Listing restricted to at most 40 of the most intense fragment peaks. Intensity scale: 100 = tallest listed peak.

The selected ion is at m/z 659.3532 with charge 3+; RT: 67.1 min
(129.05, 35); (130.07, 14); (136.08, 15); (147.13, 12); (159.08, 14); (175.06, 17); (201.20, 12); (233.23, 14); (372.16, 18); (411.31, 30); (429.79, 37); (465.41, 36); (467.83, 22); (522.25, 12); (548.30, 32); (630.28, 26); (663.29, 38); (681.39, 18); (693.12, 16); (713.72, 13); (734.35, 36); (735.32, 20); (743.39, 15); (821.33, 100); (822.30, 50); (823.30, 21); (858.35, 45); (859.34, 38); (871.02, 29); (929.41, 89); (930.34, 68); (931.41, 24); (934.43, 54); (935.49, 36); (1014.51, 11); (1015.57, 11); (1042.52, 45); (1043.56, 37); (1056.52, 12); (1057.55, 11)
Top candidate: DRVTSAIDAILSADSASRK
How sure: low
Next best: REVSSAIDAILSADSASRK [low]
Neutral mass: 1975.038 Da
Explained peaks for the first candidate: y1-H2O 129.05; y1 147.13; y3-H2O or b7++ 372.16; y8++ 411.31; b8++ 429.79; b9++ 465.41; y9++ 467.83; b10++ 522.25; y5 548.30; b6 630.28; y6 663.29; y7 734.35; y7 M+1 735.32; b7 743.39; y8 821.33; y8 M+1 822.30; b8 858.35; b9 929.41; y9 934.43; y9 M+1 935.49; b10 1042.52; b10 M+1 1043.56

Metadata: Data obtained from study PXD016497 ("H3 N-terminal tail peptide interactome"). In terms of species, the sample is from Xenopus laevis. Sample conditions: material: egg extract; extract: biotinylated H3.3 N-terminal tail peptide pull-down, streptavidin beads. The digestion used trypsin. Fragmentation: HCD; instrument: Orbitrap Fusion. Fragments were measured at unit resolution, so match them within 0.5 m/z.